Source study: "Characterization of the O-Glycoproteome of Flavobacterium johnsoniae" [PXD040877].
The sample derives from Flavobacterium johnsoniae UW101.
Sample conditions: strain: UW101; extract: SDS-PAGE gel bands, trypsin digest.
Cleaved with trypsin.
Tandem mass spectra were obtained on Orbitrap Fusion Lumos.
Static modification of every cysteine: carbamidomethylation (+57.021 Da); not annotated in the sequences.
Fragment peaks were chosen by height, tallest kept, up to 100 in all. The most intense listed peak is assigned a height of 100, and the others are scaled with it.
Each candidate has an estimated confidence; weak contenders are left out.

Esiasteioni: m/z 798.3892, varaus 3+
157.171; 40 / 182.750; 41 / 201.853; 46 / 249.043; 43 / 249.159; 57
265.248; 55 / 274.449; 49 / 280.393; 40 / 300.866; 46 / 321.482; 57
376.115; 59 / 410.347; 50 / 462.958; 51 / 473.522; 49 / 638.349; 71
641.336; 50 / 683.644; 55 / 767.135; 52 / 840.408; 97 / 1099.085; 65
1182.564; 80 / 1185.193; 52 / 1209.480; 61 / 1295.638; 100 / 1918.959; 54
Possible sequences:
1. IGYIDMEYILENVSDYKEAK [60%]
Measured neutral mass: 2392.146 Da
Ions assigned:
- 376.115: internal-DME
- 638.349: y(5)
- 840.408: y(7)
- 1182.564: y(10)
- 1295.638: y(11)